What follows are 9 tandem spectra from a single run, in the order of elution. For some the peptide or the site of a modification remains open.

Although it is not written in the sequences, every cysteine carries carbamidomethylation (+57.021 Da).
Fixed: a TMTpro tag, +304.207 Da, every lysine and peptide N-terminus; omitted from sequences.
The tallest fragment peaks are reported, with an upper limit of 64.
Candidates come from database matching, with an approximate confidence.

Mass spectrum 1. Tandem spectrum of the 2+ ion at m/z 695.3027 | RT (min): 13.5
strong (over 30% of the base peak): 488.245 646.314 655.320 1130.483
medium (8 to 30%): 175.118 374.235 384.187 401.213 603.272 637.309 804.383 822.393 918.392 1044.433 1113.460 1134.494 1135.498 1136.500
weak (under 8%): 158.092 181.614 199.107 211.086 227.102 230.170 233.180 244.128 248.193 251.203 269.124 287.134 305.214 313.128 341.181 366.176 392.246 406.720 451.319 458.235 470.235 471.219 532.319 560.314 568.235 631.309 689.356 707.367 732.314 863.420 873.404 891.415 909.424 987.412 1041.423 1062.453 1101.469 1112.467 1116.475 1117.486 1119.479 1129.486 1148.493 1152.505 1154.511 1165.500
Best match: S[+79.9663]WEDSPER (firm, 99%)
Precursor mass error: -1.8 ppm
Protein: Tight junction protein 2 (TJP2, Q9UDY2)
Residues: 170-177
Taxon: Homo sapiens
Residues whose order the peaks leave open: P6-E7
Peak annotations: 175.12 y1 +R, 401.21 y3 +PE, 488.25 y4 +S, 603.27 y5 +D, 732.31 y6 +E, 918.39 y7 +W, 158.09 y1-NH3, 287.13 y2-NH3, 384.19 y3-NH3, 470.24 y4-H2O, 471.22 y4-NH3, 560.31 b2-H3PO4, 689.36 b3-H3PO4, 804.38 b4-H3PO4, 891.42 b5-H3PO4, 646.31 precursor-H3PO4 2+, 199.11 int PE-CO, 227.10 int PE, 305.21 tag ion

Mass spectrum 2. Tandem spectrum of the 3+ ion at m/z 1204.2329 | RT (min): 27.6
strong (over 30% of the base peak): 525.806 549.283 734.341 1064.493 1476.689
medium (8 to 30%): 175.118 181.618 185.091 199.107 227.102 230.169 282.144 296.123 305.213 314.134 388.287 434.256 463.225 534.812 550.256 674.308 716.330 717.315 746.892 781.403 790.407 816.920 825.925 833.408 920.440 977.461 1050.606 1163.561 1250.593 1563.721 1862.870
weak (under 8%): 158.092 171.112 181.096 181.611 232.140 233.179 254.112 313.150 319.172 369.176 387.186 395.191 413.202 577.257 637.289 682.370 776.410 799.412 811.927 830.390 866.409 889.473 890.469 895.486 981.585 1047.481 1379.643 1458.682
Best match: EDKS[+79.9663]PSEESAPTTSPESVSGSVPSSGSSGR (good, 95%)
Precursor mass error: -1.3 ppm
Protein: UV excision repair protein RAD23 homolog A (RAD23A, P54725)
Residues: 120-149
Taxon: Homo sapiens
Residues whose order the peaks leave open: S4-A10, P11-T13, G26-S27
Peak annotations: 175.12 y1 +R, 232.14 y2 +G, 319.17 y3 +S, 463.23 y5 +GS, 550.26 y6 +S, 637.29 y7 +S, 734.34 y8 +P, 833.41 y9 +V, 920.44 y10 +S, 977.46 y11 +G, 1064.49 y12 +S, 1163.56 y13 +V, 1250.59 y14 +S, 1379.64 y15 +E, 1476.69 y16 +P, 1563.72 y17 +S, 1862.87 y20 +PTT, 434.26 b1 +E, 549.28 b2 +D, 981.59 b3 +K, 158.09 y1-NH3, 716.33 y8-H2O, 717.32 y8-NH3, 1458.68 y16-H2O, 1050.61 b4-H3PO4, 525.81 b4-H3PO4 2+, 682.37 b7-H3PO4 2+, 746.89 b8-H3PO4 2+, 790.41 b9-H3PO4 2+, 830.39 b9-H2O 2+, 825.93 b10-H3PO4 2+, 171.11 int PT-CO, 181.10 int PT-H2O, 185.09 int PS, 199.11 int PT, 227.10 int PE, 296.12 int PSE-H2O, 314.13 int PSE, 387.19 int PTTS, 413.20 int PESV, 305.21 tag ion

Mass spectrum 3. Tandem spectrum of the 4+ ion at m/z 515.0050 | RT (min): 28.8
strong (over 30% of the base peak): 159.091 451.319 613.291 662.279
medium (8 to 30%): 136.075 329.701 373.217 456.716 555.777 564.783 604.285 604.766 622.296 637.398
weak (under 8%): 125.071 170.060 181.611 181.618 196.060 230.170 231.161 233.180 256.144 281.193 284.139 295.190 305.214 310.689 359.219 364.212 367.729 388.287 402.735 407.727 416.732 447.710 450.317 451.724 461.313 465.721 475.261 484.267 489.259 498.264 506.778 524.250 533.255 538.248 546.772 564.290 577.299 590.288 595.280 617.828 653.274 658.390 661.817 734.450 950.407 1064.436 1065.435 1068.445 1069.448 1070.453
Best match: RQS[+79.9663]SSYDDPWK (good, 95%)
Precursor mass error: -0.2 ppm
Protein: RalBP1-associated Eps domain-containing protein 1 (REPS1, Q96D71)
Residues: 270-280
Taxon: Homo sapiens
Residues whose order the peaks leave open: S3-S5, Y6-D7
Peak annotations: 451.32 y1 +K, 637.40 y2 +W, 734.45 y3 +P, 367.73 y3 2+, 564.29 y6 2+ +YDD, 461.31 b1 +R, 231.16 b1 2+, 295.19 b2 2+ +Q, 465.72 b5 2+ +S[+79.9663]SS, 604.77 b7 2+ +YD, 662.28 b8 2+ +D, 310.69 y2-NH3 2+, 359.22 y3-NH3 2+, 658.39 b3-H3PO4, 329.70 b3-H3PO4 2+, 373.22 b4-H3PO4 2+, 416.73 b5-H3PO4 2+, 456.72 b5-H2O 2+, 498.26 b6-H3PO4 2+, 538.25 b6-H2O 2+, 555.78 b7-H3PO4 2+, 613.29 b8-H3PO4 2+, 653.27 b8-H2O 2+, 661.82 b9-H3PO4 2+, 256.14 int PW-CO, 284.14 int PW, 136.08 imm Y, 159.09 imm W, 305.21 tag ion

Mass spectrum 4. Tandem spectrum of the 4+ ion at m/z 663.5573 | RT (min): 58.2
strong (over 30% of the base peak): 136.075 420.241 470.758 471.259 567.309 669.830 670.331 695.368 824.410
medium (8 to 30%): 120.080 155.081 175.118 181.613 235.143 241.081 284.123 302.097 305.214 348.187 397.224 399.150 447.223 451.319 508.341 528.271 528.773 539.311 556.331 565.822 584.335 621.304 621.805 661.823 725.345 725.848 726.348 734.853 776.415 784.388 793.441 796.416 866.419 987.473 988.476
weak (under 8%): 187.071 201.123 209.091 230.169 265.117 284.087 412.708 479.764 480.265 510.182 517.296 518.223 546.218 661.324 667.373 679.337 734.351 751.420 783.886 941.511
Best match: DFQEYVEPGEDFPAS[+79.9663]PQRR (firm, 99%)
Precursor mass error: -0.9 ppm
Protein: Cytoplasmic dynein 1 light intermediate chain 1 (DYNC1LI1, Q9Y6G9)
Residues: 193-211
Taxon: Homo sapiens
Residues whose order the peaks leave open: V6-S15, P16-R18
Peak annotations: 175.12 y1 +R, 556.33 y4 +PQR, 420.24 b1 +D, 567.31 b2 +F, 695.37 b3 +Q, 824.41 b4 +E, 987.47 b5 +Y, 793.44 y7-H3PO4, 397.22 y7-H3PO4 2+, 470.76 y8-H3PO4 2+, 528.27 y9-H3PO4 2+, 621.30 y11-H3PO4 2+, 669.83 y12-H3PO4 2+, 734.35 y13-H3PO4 2+, 783.89 y14-H3PO4 2+, 539.31 a2, 667.37 a3, 796.42 a4, 155.08 int PG, 187.07 int GE, 284.09 int GED-H2O, 284.12 int EPG, 302.10 int GED, 399.15 int PGED, 546.22 int PGEDF, 120.08 imm F, 136.08 imm Y, 305.21 tag ion, 471.26 y8-H3PO4 2+ 13C, 528.77 y9-H3PO4 2+ 13C, 621.81 y11-H3PO4 2+ 13C, 784.39 y14-H3PO4 2+ 13C

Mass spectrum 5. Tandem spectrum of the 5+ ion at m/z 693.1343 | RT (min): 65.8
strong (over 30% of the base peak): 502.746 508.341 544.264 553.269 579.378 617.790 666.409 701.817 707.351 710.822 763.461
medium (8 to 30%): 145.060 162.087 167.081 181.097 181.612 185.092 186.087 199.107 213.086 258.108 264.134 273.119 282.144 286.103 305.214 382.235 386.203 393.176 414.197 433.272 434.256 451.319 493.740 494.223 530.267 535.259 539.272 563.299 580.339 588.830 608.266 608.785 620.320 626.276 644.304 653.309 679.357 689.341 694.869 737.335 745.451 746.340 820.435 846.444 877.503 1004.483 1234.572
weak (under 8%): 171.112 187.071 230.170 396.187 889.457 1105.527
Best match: EEGSLS[+79.9663]DTEADAVSGQLPDPTTNPSAGK (good, 95%)
Precursor mass error: -0.8 ppm
Protein: Leucine-rich repeat-containing protein 47 (LRRC47, Q8N1G4)
Residues: 515-542
Taxon: Homo sapiens
Residues whose order the peaks leave open: S6-L17, P18-D19, P20-T22
Peak annotations: 451.32 y1 +K, 508.34 y2 +G, 579.38 y3 +A, 666.41 y4 +S, 763.46 y5 +P, 382.24 y5 2+, 877.50 y6 +N, 588.83 y9 2+ +PTT, 694.87 y11 2+ +PD, 434.26 b1 +E, 563.30 b2 +E, 620.32 b3 +G, 707.35 b4 +S, 820.44 b5 +L, 745.45 y5-H2O, 689.34 b4-H2O, 889.46 b6-H3PO4, 1004.48 b7-H3PO4, 1105.53 b8-H3PO4, 1234.57 b9-H3PO4, 679.36 a4, 145.06 int GS, 167.08 int PS-H2O, 171.11 int AV, 181.10 int PT-H2O, 185.09 int PS, 186.09 int GQ, 187.07 int EG, 199.11 int PT, 213.09 int PD, 258.11 int ADA, 273.12 int SGQ, 386.20 int SGQL, 414.20 int PTTN, 626.28 int PDPTTN, 305.21 tag ion

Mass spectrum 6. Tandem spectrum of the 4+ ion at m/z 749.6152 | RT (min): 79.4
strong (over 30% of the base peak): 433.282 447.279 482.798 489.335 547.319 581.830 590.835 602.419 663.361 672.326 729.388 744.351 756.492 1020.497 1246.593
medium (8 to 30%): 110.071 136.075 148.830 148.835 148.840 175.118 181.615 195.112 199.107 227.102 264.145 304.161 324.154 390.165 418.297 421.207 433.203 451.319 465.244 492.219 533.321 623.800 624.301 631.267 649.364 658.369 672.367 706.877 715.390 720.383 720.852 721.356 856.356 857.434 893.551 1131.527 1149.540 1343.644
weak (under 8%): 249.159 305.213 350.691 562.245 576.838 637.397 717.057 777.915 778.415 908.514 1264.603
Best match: LALPGHAESYNPPPEYLLS[+79.9663]EEER (firm, 99%)
Precursor mass error: -0.7 ppm
Protein: Ribosome biogenesis protein BOP1 (BOP1, Q14137)
Residues: 305-327
Taxon: Homo sapiens
Residues whose order the peaks leave open: P4-G5, P13-S19
Peak annotations: 175.12 y1 +R, 304.16 y2 +E, 433.20 y3 +E, 562.25 y4 +E, 418.30 b1 +L, 489.34 b2 +A, 602.42 b3 +L, 756.49 b5 +PG, 893.55 b6 +H, 447.28 b6 2+, 482.80 b7 2+ +A, 547.32 b8 2+ +E, 590.84 b9 2+ +S, 672.37 b10 2+ +Y, 729.39 b11 2+ +N, 777.92 b12 2+ +P, 631.27 y5-H3PO4, 744.35 y6-H3PO4, 857.43 y7-H3PO4, 1020.50 y8-H3PO4, 1149.54 y9-H3PO4, 1246.59 y10-H3PO4, 623.80 y10-H3PO4 2+, 1343.64 y11-H3PO4, 672.33 y11-H3PO4 2+, 720.85 y12-H3PO4 2+, 581.83 b9-H2O 2+, 663.36 b10-H2O 2+, 720.38 b11-H2O 2+, 195.11 int PP, 199.11 int PE-CO, 227.10 int PE, 324.15 int PPE, 390.17 int PEY, 421.21 int PPPE, 492.22 int PGHAE, 110.07 imm H, 136.08 imm Y, 305.21 tag ion, 624.30 y10-H3PO4 2+ 13C, 721.36 y12-H3PO4 2+ 13C, 778.42 b12 2+ 13C

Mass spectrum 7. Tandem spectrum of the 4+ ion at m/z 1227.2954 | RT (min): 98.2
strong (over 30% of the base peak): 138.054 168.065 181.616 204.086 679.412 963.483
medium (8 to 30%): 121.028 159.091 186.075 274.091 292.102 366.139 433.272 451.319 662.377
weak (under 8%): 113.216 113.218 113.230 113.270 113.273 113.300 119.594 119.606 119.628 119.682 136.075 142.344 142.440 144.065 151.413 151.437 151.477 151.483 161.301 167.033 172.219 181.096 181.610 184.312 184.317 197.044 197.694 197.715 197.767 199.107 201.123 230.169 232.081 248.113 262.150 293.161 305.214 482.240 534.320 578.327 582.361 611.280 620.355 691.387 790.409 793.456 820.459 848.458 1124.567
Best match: QTQWDPPTWES[+79.9663]PGDDASLEHEAEMDLGTPTYDENPMK (speculative, 35%) or QTQWDPPTWESPGDDASLEHEAEMDLGT[+79.9663]PTYDENPMK (speculative, 20%) or QTQWDPPTWESPGDDASLEHEAEMDLGTPTY[+79.9663]DENPMK (speculative, 15%) or QTQWDPPTWESPGDDAS[+79.9663]LEHEAEMDLGTPTYDENPMK (speculative, 10%) or anything else (speculative, 20%)
The fragments leave the site open.
Peak annotations, assuming the first: 451.32 y1 +K, 582.36 y2 +M, 679.41 y3 +P, 793.46 y4 +N, 433.27 b1 +Q, 534.32 b2 +T, 662.38 b3 +Q, 848.46 b4 +W, 963.48 b5 +D, 820.46 a4, 482.24 int PPTW, 611.28 int PPTWE, 136.08 imm Y, 159.09 imm W, 305.21 tag ion

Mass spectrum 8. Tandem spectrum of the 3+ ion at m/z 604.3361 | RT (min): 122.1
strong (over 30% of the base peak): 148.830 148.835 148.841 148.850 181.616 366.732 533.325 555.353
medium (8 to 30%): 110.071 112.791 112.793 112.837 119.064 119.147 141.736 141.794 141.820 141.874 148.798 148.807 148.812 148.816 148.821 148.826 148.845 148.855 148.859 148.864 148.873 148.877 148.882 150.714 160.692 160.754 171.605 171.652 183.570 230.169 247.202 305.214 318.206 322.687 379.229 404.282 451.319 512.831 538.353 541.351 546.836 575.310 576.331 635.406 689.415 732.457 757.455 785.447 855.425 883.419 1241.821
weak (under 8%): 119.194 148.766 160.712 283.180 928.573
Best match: SNS[+79.9663]PLPVPPSK (good, 95%)
Precursor mass error: -1.2 ppm
Protein: Serine/arginine-rich splicing factor 6 (SRSF6, Q13247)
Residues: 301-311
Taxon: Homo sapiens
Residues whose order the peaks leave open: S1-L5, P6-V7
Peak annotations: 451.32 y1 +K, 538.35 y2 +S, 635.41 y3 +P, 318.21 y3 2+, 732.46 y4 +P, 366.73 y4 2+, 928.57 y6 +PV, 883.42 b5, 575.31 b3-H3PO4, 785.45 b5-H3PO4, 855.43 a5, 305.21 tag ion

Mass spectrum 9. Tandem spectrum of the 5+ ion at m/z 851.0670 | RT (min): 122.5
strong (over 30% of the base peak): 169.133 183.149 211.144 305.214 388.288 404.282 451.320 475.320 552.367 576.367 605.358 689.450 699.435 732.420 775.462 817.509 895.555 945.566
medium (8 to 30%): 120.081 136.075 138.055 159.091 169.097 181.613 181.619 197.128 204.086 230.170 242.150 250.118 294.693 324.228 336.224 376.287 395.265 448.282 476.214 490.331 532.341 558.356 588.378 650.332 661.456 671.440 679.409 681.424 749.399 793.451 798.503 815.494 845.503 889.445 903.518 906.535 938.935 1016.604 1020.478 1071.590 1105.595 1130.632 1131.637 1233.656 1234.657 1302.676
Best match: VATIQQCQS[+79.9663]PTNYLQGLDGKPIIAAPVFTK (good, 85%) or VATIQQCQSPT[+79.9663]NYLQGLDGKPIIAAPVFTK (speculative, 5%)
The fragments leave the site open.
Precursor mass error: -0.2 ppm
Protein: Myopalladin (MYPN, Q86TC9)
Residues: 410-439
Taxon: Homo sapiens
Residues whose order the peaks leave open: S9-A25
Peak annotations, assuming the first: 451.32 y1 +K, 552.37 y2 +T, 699.44 y3 +F, 798.50 y4 +V, 895.56 y5 +P, 448.28 y5 2+, 404.28 b1 +V, 475.32 b2 +A, 576.37 b3 +T, 689.45 b4 +I, 817.51 b5 +Q, 945.57 b6 +Q, 1105.60 b7 +C, 1233.66 b8 +Q, 681.42 y3-H2O, 558.36 b3-H2O, 671.44 b4-H2O, 1302.68 b9-H3PO4, 376.29 a1, 661.46 a4, 169.10 int AP, 169.13 int PV-CO, 183.15 int PI-CO, 197.13 int PV, 211.14 int PI, 242.15 int IQ, 324.23 int PII, 395.27 int PIIA, 476.21 int PTNY, 490.33 int GK, 605.36 int DGK, 120.08 imm F, 136.08 imm Y, 305.21 tag ion, 1234.66 b8 13C

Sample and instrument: The sample originates from Homo sapiens. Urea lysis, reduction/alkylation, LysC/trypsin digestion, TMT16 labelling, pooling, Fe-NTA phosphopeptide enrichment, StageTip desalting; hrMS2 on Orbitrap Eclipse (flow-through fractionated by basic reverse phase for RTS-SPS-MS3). The sample: strain: RPE1; material: cells; tmt mix: wild type and Cdh1 mutant, barasertib and untreated. Enzyme used for proteolysis: trypsin. Precursors were fragmented using HCD; instrument: Orbitrap Eclipse.